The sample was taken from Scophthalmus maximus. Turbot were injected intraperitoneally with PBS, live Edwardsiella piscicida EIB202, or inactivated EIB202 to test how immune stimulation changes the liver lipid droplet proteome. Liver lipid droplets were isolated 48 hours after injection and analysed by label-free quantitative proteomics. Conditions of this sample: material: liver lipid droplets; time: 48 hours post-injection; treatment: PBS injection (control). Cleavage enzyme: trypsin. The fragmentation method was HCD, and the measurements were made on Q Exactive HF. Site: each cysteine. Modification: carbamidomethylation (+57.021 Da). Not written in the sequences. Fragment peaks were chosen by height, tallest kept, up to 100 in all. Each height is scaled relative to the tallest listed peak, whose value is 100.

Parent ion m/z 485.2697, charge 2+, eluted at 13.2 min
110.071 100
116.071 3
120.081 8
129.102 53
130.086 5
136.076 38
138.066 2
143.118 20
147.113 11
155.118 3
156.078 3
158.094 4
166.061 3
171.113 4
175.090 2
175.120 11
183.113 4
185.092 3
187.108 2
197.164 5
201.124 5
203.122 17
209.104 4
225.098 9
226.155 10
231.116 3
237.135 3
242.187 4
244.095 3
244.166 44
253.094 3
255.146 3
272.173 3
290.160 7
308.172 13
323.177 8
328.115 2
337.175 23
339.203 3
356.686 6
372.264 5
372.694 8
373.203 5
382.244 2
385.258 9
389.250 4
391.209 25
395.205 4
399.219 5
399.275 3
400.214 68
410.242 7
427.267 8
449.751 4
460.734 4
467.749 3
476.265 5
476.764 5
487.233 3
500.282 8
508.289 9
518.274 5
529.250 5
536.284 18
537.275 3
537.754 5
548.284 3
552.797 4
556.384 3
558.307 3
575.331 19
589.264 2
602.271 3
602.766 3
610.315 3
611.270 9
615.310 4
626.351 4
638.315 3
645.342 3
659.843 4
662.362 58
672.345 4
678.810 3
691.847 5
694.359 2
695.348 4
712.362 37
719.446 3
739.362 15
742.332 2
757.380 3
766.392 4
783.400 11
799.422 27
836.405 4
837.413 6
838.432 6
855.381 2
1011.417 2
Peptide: AVHSWLTR (probable, 90%)
Modifications: none
Molecular formula: C44H68N14O11
Monoisotopic mass: 968.5192 Da
Mass error: +5.8 ppm
Share of listed intensity explained: 41%
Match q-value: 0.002
Measured neutral mass: 968.525 Da
Residues the ladder does not order: L6-T7
Matched peaks:
ion	m/z
imm. H	110.071
y_6^2+	400.214
y_5	662.362
y_6	799.422
y_6-H2O^2+	391.209
a_2	143.118
y_4	575.331
b_3	308.172
y_1	175.120
internal-HS	225.098
b_3-H2O	290.160
prec-H2O^2+ iso1	476.764
prec-H2O^2+	476.265
y_3	389.250
b_2	171.113
y_1-NH3	158.094
y_7^2+	449.751
b_4	395.205
y_4-NH3	558.307
y_5-NH3	645.342
internal-VH	237.135
Further peaks fit a co-eluting peptide: KINAMYDHTM[Oxidation]YALKPK, charge 4, m/z 485.75; its peaks: y_1 147.113, b_2 242.187, y_2 244.166, y_3 372.264, b_4 427.267, y_5 556.384, y_6 719.446